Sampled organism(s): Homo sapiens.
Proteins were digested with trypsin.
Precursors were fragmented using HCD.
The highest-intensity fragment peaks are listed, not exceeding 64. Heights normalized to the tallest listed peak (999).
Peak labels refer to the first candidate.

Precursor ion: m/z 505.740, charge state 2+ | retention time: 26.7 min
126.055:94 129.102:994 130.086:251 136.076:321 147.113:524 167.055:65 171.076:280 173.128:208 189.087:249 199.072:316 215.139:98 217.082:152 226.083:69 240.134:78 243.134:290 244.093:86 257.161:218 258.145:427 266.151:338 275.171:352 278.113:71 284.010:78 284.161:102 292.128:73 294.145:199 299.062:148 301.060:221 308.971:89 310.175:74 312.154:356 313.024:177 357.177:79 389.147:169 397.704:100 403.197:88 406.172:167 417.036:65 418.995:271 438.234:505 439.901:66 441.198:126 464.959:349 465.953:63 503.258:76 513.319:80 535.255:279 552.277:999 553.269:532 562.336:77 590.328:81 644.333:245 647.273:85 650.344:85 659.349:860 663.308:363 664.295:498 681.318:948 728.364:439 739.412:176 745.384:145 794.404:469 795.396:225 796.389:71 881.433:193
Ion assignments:
mz,ion
552.277,y4
129.102,y1-H2O
681.318,y5
147.113,y1
438.234,y3
664.295,y5-NH3
794.404,y6
258.145,y2-NH3
663.308,y5-H2O
312.154,b3-H2O
275.171,y2
136.076,immonium Y
199.072,b2-H2O
243.134,int(LE)
535.255,y4-NH3
130.086,y1-NH3
189.087,a2
257.161,y2-H2O
881.433,y7
406.172,int(NYQ)
217.082,b2
441.198,b4-H2O
397.704,y6²⁺
215.139,int(LE-CO)
244.093,int(EN)
357.177,int(LEN)
292.128,int(YQ)
278.113,int(NY)
226.083,int(EN-H2O)
Candidate peptides:
* ESLENYQK	0.90
Mods: none
Calculated mass: 1009.4716 Da
Share of listed intensity explained: 60%
Protein: TERF1-interacting nuclear factor 2 (TINF2, Q9BSI4)
Taxon: Homo sapiens
Order not shown by the fragments: none